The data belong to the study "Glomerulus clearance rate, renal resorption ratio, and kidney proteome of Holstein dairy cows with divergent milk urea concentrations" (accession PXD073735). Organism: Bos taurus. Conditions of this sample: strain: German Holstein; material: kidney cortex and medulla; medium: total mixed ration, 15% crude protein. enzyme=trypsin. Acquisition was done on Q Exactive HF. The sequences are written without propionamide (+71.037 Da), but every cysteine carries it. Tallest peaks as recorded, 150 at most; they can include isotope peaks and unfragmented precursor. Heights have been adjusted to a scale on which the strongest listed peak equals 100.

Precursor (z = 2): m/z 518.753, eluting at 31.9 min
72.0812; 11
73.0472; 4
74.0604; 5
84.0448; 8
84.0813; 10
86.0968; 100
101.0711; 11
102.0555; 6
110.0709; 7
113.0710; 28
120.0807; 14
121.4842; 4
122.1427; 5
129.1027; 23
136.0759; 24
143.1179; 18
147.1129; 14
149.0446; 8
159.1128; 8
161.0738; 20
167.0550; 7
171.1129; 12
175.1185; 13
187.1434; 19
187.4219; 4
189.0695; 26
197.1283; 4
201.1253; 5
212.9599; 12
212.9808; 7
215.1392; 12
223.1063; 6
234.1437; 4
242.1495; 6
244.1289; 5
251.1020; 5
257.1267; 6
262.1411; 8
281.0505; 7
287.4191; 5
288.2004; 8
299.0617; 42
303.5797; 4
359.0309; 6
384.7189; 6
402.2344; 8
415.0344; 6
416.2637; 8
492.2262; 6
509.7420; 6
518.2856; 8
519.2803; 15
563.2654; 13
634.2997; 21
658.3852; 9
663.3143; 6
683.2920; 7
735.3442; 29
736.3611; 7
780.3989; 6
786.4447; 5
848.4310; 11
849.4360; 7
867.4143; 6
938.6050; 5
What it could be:
1. GMLTAATEDK | 99%
Calculated mass: 1035.4907 Da
Bonds covered: 7 of 9
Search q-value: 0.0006
Source protein: Phosphatidate cytidylyltransferase 2 (CDS2, A0JNC1)
Position in protein: 436-445
Organism: Bos taurus
Order taken from the database: G1-M2, T7-E8
Peak annotations:
m/z 147.11: y(1)
m/z 262.14: y(2)
m/z 492.23: y(4)
m/z 563.27: y(5)
m/z 634.30: y(6)
m/z 735.34: y(7)
m/z 848.43: y(8)
m/z 189.07: b(2)
m/z 129.10: y(1)-H2O
m/z 244.13: y(2)-H2O
m/z 161.07: a(2)
m/z 509.74: prec-H2O(2+)
m/z 74.06: immonium T
m/z 84.04: immonium E-H2O
m/z 84.08: immonium K-NH3
m/z 86.10: immonium L/I
m/z 102.06: immonium E
m/z 849.44: y(8) iso1